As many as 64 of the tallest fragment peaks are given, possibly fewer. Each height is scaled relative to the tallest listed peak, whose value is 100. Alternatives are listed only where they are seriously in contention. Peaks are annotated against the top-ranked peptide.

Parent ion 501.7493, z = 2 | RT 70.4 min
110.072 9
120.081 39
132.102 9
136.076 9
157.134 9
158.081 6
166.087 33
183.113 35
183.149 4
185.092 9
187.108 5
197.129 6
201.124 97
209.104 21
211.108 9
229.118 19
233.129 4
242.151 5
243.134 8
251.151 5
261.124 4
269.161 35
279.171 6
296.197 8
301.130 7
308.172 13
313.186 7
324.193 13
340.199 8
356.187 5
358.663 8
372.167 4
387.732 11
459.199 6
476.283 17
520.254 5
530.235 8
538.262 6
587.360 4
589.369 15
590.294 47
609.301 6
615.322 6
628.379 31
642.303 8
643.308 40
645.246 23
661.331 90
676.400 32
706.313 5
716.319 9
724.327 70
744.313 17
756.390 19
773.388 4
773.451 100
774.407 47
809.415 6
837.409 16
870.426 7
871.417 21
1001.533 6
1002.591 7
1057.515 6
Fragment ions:
- b7+, 724.327
- immonium F, 120.081
- y1+, 166.087
- b2+, 209.104
- b8+, 837.409
- b3+, 308.172
- immonium H, 110.072
- b6+, 609.301
- b5+, 538.262
- y2+, 279.171
- a8+, 809.415
- b5-H2O+, 520.254
- b7-H2O+, 706.313
Proposed peptide: AHVTEADLF (99%)
Molecular formula: C45H67N11O15
Backbone bonds with an ion: 6 of 8
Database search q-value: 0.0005
From protein: CCR4-NOT transcription complex subunit 1 (CNOT1, A5YKK6)
Location: 1777-1785
Taxon: Homo sapiens
Stretches of unproven order: A1-H2, T4-E5

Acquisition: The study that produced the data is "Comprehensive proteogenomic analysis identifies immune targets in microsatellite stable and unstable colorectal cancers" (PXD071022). Taxon: Homo sapiens. Experimental condition: material: primary tumor tissue (colon); clinical group: colorectal adenocarcinoma; extract: HLA class I peptides (W6/32 immunoprecipitation). The peptides went into the measurement without being digested by a protease. Spectra from Orbitrap Ascend.